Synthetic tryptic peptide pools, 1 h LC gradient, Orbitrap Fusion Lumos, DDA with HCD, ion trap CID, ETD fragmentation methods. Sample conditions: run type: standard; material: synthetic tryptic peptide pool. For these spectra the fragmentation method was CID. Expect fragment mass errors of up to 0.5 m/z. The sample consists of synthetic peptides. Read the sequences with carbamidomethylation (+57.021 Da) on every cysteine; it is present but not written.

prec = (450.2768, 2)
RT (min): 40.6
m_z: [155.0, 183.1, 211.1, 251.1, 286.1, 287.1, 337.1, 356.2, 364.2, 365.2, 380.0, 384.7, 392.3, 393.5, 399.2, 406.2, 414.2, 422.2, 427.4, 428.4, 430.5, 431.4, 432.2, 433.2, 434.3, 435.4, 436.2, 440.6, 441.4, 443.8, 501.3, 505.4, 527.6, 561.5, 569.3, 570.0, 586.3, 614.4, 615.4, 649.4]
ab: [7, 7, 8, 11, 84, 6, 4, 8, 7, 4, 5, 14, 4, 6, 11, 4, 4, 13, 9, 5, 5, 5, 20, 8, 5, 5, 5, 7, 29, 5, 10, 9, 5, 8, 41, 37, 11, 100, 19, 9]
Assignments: 251.1 b2, 286.1 y3, 364.2 b3, 384.7 b7^2+, 399.2 y4, 441.4 p-18^2+, 501.3 b4, 586.3 a5, 614.4 b5, 615.4 b5 isotope, 649.4 y6
Match: HLLHLPGL
How sure: confident, 99%
Mods: none
Formula: C43H70N12O9
Monoisotopic mass: 898.5389 Da
Precursor error: +0.2 ppm
Matched intensity: 54%
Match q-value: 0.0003
Neutral mass: 898.539 Da
Termini: one end was not made by the enzyme